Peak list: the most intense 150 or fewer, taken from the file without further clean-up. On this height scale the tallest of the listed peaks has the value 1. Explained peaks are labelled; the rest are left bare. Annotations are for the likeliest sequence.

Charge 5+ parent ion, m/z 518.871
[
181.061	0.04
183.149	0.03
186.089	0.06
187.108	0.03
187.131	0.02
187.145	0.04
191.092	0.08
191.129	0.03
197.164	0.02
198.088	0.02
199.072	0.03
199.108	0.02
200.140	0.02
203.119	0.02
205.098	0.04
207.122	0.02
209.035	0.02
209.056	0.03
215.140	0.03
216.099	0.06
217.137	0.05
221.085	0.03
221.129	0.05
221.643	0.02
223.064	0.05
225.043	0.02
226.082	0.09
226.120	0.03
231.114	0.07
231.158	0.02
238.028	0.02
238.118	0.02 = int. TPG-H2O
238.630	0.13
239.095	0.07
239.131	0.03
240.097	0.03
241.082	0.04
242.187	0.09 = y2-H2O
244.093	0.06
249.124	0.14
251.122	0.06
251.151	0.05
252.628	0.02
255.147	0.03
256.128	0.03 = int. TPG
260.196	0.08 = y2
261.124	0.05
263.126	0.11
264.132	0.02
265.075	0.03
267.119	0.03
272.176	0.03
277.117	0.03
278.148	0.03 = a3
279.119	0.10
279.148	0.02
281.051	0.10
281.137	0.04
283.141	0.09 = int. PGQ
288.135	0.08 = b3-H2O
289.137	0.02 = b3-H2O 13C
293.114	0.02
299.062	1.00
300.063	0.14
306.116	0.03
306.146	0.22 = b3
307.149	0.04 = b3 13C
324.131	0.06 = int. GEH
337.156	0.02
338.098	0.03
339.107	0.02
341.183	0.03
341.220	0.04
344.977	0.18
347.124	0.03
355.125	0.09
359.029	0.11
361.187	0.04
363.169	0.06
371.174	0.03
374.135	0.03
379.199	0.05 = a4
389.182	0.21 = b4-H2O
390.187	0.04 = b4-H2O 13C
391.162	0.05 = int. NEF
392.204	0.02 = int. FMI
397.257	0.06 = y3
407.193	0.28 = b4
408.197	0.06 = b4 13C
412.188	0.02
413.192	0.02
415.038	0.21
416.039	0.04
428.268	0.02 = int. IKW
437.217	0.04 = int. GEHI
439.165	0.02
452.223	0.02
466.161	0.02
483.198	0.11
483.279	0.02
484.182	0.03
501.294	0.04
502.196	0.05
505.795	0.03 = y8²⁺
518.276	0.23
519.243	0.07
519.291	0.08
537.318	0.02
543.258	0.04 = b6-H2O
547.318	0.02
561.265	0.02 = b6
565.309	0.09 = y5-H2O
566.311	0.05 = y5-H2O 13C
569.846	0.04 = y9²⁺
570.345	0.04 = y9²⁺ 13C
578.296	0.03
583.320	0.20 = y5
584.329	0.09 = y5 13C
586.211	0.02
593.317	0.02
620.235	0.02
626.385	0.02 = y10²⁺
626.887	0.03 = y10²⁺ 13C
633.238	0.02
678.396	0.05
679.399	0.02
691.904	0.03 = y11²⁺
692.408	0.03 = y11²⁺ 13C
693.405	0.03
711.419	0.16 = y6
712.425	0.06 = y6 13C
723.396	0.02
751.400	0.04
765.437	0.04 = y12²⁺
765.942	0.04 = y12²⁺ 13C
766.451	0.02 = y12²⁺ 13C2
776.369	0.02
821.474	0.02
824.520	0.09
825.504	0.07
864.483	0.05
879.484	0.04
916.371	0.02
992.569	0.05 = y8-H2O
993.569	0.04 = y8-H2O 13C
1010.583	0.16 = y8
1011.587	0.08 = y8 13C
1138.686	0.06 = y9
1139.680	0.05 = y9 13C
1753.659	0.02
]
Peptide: TGFTPGQENEFMIKWLKGEHIK
P(correct): 98%
Close rivals: nothing close
Mods: none
Cleavages seen: 12 of 21
Neutral mass: 2589.319 Da
Residues whose order the peaks leave open: T1-F3, P5-G6, Q7-E10, W15-L16, G18-E19, I21-K22

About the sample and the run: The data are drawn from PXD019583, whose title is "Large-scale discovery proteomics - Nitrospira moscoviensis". Sample source (organism): Nitrospira moscoviensis. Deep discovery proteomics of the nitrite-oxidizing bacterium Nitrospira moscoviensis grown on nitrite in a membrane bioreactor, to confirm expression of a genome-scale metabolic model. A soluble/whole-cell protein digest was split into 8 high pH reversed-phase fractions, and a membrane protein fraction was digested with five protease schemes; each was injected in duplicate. The sample: strain: M-1; genome: NZ_CP011801.1; material: cells; medium: NOB mineral salts medium with nitrite; setting: membrane bioreactor, steady state; extract: membrane protein fraction (DDM solubilised). The proteins underwent trypsin digestion. For these measurements the instrument was Q Exactive.